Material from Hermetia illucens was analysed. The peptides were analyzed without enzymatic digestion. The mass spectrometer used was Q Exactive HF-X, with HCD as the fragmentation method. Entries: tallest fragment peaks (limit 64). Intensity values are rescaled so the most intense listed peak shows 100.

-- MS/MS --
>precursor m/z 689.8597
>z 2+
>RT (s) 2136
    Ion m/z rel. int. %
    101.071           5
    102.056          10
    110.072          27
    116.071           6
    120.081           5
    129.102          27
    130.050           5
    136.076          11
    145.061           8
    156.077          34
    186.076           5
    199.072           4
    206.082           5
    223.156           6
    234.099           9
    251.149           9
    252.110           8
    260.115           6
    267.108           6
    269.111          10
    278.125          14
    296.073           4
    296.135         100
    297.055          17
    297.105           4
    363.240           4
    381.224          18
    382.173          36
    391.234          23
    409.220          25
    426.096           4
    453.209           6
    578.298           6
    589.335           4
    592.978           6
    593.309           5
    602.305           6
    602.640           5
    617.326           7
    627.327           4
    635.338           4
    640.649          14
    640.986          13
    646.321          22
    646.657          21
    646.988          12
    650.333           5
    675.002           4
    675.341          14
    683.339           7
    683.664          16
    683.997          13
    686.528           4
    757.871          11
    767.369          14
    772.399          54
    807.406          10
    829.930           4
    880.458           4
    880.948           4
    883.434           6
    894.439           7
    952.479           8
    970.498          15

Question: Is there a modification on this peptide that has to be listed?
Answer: No modifications to list.

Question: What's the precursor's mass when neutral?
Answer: The expression (m/z − 1.00728) × 2 evaluates to 1377.705 Da.

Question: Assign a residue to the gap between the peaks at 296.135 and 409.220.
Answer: It works out to 113.085, which fits leucine or isoleucine (L/I) (residue mass 113.084).

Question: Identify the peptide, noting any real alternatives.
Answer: GTHIPTPPPVPEH
Match confidence: near certain

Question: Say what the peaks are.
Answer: {"296.135": "b3", "772.399": "y7", "382.173": "y3", "156.077": "y1", "110.072": "imm. H", "409.220": "b4", "391.234": "PPPV internal", "381.224": "a4", "970.498": "y9", "675.341": "y6", "278.125": "b3-H2O", "102.056": "imm. E", "251.149": "HI internal", "617.326": "PPPVPE internal", "223.156": "HI-CO internal", "267.108": "y2-H2O", "578.298": "y5", "589.335": "PTPPPV internal"}

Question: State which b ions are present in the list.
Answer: b3 and b4.

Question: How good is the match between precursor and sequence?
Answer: That is an error of +0.5 ppm, since the calculated m/z is 689.8593.

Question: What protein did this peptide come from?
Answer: Uncharacterized protein (HERILL_LOCUS5472, A0A7R8UKW8), residues 88 to 100.

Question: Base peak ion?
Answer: What appears at m/z 296.135 is b3, namely the first 3 residues (GTH), charge 1+.